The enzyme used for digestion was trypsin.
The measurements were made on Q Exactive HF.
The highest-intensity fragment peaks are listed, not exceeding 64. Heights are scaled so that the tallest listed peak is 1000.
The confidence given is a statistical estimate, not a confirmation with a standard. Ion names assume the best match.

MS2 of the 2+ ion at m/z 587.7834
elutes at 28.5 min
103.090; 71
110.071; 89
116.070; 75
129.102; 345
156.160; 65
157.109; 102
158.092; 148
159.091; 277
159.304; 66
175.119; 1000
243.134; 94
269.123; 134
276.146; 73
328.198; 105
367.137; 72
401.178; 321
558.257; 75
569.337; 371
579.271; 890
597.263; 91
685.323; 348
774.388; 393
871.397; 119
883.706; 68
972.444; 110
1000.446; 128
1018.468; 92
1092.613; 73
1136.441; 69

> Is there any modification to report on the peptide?
No, none to report.

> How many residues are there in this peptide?
Peptide length = 9 residues.

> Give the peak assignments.
175.12 = y1 | 579.27 = prec-NH3^2+ | 774.39 = y6 | 685.32 = b6 | 401.18 = b3 | 159.09 = Imm-W | 158.09 = y1-NH3 | 269.12 = b2-NH3 | 1000.45 = b8 | 871.40 = b7 | 157.11 = y1-H2O | 1018.47 = y8 | 597.26 = b5-NH3

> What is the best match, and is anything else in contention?
REDVNAWER - 99%

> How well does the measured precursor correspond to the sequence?
Referenced to the computed m/z of 587.7836, the error is -0.4 ppm.

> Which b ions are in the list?
b3, b6, b7 and b8.

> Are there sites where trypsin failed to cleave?
The count is 1, after R1.

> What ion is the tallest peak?
m/z 175.119 is due to y1, that is, the last residue (R), charge 1+.